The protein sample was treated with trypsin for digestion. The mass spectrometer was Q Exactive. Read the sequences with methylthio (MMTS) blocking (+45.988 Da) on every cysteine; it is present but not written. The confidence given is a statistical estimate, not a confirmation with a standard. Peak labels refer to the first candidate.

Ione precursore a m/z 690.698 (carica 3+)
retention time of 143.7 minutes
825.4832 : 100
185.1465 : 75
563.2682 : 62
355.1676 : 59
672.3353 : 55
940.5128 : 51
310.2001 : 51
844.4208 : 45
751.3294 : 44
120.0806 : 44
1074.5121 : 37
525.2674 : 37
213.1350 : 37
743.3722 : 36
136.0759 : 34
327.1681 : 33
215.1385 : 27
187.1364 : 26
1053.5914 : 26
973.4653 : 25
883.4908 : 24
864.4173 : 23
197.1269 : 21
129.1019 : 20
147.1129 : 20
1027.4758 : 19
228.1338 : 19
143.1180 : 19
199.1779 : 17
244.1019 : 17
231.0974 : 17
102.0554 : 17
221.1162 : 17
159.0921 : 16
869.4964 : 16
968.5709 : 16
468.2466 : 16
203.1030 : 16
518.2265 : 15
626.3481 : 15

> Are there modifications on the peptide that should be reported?
No, there is none to report.

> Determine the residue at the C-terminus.
Lysine [K].

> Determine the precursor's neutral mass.
In daltons, 2069.072, from (m/z − 1.00728) × 3.

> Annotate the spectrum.
  102.0554 E immonium
  120.0806 F immonium
  129.1019 y1-18
  136.0759 Y immonium
  147.1129 y1
  468.2466 y4
  525.2674 y5
  626.3481 b6
  672.3353 y6
  743.3722 y7
  844.4208 y8
  883.4908 b9
  973.4653 y9
  1074.5121 y10

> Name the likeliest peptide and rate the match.
IVGLDQVTGITETAFGSAYK, confident, 99%

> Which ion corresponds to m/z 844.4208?
Identity of m/z 844.4208: y8 - the last 8 residues (TAFGSAYK), charge 1+.

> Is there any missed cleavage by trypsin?
Zero.